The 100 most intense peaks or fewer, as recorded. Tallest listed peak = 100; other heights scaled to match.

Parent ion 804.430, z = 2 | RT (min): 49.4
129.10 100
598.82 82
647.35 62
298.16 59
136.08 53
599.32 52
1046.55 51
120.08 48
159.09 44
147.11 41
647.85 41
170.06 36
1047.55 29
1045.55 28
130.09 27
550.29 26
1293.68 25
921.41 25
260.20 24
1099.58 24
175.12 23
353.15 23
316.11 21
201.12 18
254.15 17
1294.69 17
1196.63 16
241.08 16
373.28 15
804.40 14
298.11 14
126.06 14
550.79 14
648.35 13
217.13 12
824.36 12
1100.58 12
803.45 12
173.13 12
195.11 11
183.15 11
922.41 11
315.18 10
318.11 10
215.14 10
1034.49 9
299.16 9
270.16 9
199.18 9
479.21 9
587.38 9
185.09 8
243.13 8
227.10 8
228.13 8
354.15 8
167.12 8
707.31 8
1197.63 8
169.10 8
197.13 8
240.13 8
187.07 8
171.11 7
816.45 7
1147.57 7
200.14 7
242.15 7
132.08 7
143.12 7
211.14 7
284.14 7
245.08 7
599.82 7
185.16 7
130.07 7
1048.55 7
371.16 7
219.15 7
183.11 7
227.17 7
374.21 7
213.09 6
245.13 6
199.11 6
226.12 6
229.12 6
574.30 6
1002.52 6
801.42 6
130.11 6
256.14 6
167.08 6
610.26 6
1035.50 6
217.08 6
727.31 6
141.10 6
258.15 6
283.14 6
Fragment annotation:
147.11,y1
260.20,y2
373.28,y3
587.38,y5
816.45,y7
1002.52,y8
1099.58,y9
550.29,y9^2+
1196.63,y10
598.82,y10^2+
1293.68,y11
647.35,y11^2+
315.18,b2
129.10,y1-H2O
130.09,y1-NH3
298.16,b2-NH3
610.26,int(PPWND)
727.31,int(PWNDVD)
159.09,immonium W
130.11,y1-H2O isotope
550.79,y9^2+ isotope
599.32,y10^2+ isotope
599.82,y10^2+ 2nd isotope
647.85,y11^2+ isotope
648.35,y11^2+ 2nd isotope
1100.58,y9 isotope
1197.63,y10 isotope
1294.69,y11 isotope
Leading candidate: WKPPPWNDVDILK [0.99]
Modified residues: none; Elemental formula: C78H114N18O19; Monoisotopic mass: 1606.8508 Da; Explained intensity: 47%; Backbone bonds with an ion: 9 of 12; Taxon: Mus musculus; Measured neutral mass: 1606.845 Da; Residues the ladder does not order: W1-K2, N7-D8, V9-D10

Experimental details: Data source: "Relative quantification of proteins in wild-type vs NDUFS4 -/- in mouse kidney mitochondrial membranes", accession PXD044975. Species sampled: Mus musculus. Sample conditions: material: kidney mitochondrial membranes; genotype: wild type; health: healthy; time: age 4-5 weeks. Proteins were proteolysed with trypsin. Fragmentation: HCD; instrument: Q Exactive HF.